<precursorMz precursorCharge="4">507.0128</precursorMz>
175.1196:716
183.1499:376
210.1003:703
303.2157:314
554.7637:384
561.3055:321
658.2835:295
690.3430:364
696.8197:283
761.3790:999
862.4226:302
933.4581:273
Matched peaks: 175.12: y1 | 183.15: a2 | 303.22: y2 | 561.31: y4 | 690.34: y5 | 761.38: y6 | 862.42: y7 | 933.46: y8
Top candidate: LPPPNSQKTEATAEEEKR - 90%
PTMs: none; Precursor mass error: +2.3 ppm; Matched intensity: 69%; Precursor neutral mass: 2024.022 Da; Residues the ladder does not order: L1-E10

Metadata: Biological source: Toxoplasma gondii RH. The sample: strain: RH; material: tachyzoites (purified from human foreskin fibroblasts); treatment: biotin 160 µM; time: 18 h; medium: D10 medium on human foreskin fibroblasts; extract: streptavidin pull-down of biotinylated proteins, on-bead trypsin digest. Digested with trypsin. Acquisition instrument: Q Exactive.